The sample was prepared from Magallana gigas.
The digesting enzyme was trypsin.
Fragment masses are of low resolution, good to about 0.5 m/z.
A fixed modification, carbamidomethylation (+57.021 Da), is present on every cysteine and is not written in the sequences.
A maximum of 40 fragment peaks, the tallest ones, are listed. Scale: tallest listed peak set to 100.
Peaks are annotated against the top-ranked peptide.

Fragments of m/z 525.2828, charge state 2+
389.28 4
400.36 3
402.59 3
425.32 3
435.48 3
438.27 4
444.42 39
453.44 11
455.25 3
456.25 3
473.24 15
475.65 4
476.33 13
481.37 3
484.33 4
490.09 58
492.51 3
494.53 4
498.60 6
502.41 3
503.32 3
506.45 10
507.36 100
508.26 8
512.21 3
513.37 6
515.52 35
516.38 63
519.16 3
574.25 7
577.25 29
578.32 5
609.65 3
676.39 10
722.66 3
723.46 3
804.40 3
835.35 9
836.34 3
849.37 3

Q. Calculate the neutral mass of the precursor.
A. The m/z less the proton mass (1.00728), all multiplied by 2, is 1048.551 Da.

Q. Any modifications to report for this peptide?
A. Modifications to report: none.

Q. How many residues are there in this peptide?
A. It has 10 residues.

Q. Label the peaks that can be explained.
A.
y(3) 389.28
y(4) 476.33
y(5) 577.25
y(6) 676.39
y(7) 804.40
y(8)++ 453.44
b(5) 473.24
b(6) 574.25
y(8)-H2O++ 444.42
b(5)-H2O 455.25
b(5)-NH3 456.25
parent-H2O++ 516.38
y(5) M+1 578.32

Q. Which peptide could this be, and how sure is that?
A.
1. GSTQVTSTLR	secure

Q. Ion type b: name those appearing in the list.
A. b5 and b6.

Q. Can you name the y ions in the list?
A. y3, y4, y5, y6, y7 and y8.

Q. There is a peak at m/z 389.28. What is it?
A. At m/z 389.28 the ion is y(3), which denotes the last 3 residues (TLR), charge 1+.